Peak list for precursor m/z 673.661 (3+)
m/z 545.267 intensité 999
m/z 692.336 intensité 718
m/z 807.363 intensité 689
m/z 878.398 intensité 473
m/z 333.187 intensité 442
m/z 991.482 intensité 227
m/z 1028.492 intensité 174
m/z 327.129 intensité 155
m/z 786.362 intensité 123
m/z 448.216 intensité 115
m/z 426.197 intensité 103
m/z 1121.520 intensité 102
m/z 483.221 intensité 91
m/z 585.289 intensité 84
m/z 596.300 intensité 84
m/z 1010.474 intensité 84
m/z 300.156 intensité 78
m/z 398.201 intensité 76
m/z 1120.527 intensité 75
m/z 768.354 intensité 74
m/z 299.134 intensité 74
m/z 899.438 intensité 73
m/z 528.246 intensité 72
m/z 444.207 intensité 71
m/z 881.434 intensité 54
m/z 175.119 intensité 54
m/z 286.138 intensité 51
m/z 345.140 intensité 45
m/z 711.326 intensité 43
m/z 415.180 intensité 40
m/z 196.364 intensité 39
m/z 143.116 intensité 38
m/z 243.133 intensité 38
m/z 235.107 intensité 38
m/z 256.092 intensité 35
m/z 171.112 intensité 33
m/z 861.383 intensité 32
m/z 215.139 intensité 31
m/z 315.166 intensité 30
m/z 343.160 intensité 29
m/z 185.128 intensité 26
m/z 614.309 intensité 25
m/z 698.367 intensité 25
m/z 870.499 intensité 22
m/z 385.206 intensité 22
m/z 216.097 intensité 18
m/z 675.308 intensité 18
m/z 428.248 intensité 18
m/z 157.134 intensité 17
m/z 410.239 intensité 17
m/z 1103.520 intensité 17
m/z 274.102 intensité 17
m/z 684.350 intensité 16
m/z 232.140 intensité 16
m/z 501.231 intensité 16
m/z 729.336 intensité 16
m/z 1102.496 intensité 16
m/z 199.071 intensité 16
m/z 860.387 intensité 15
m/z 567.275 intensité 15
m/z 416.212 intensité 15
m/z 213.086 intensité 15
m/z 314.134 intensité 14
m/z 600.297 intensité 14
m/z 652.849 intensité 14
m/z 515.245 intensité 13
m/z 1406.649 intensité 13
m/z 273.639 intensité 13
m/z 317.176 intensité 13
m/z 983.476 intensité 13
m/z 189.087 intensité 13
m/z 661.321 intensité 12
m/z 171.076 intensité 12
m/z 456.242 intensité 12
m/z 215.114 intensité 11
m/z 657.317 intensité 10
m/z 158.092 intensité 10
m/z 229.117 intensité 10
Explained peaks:
175.119 → y1 +R
232.140 → y2 +G
333.187 → y3 +T
448.216 → y4 +D
545.267 → y5 +P
692.336 → y6 +F
807.363 → y7 +D
878.398 → y8 +A
991.482 → y9 +L
1120.527 → y10 +E
274.102 → b3 +ESG
345.140 → b4 +A
444.207 → b5 +V
501.231 → b6 +G
614.309 → b7 +L
729.336 → b8 +D
786.362 → b9 +G
899.438 → b10 +L
1028.492 → b11 +E
158.092 → y1-NH3
215.114 → y2-NH3
216.097 → y4-NH3^2
528.246 → y5-NH3
675.308 → y6-NH3
860.387 → y8-H2O
199.071 → b2-H2O
256.092 → b3-H2O
327.129 → b4-H2O
426.197 → b5-H2O
483.221 → b6-H2O
596.300 → b7-H2O
711.326 → b8-H2O
768.354 → b9-H2O
881.434 → b10-H2O
1010.474 → b11-H2O
189.087 → a2
416.212 → a5
157.134 → int(LA-CO)
171.112 → int(AV)
185.128 → int(LA)
213.086 → int(PD)
215.139 → int(LE-CO)
229.117 → int(LD)
243.133 → int(LE)
286.138 → int(GLD)
300.156 → int(GLE)
314.134 → int(PDT)
315.166 → int(SGAV)
343.160 → int(GLDG)
385.206 → int(VGLD)
415.180 → int(DGLE)
1121.520 → y10 13C
Top hit: ESGAVGLDGLELADFPDTGR - 99%
Modified residues: none; Monoisotopic mass: 2017.9593 Da; Intensity explained: 90%; Source protein: Suppressor of anucleate metulae protein B (SMACR_06115, A0A8S9A2U7); Organism: Sordaria macrospora

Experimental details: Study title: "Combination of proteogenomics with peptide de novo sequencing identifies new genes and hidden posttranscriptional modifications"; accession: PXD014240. This sample is of Sordaria macrospora origin. Recorded for this sample: strain: R19027 (wild type); genotype: wild type; genome: PRJNA391581; material: mycelium; time: 7 days; medium: BMM liquid medium; method: trypsin digestion, pH 8. Peptides were generated by digestion with trypsin.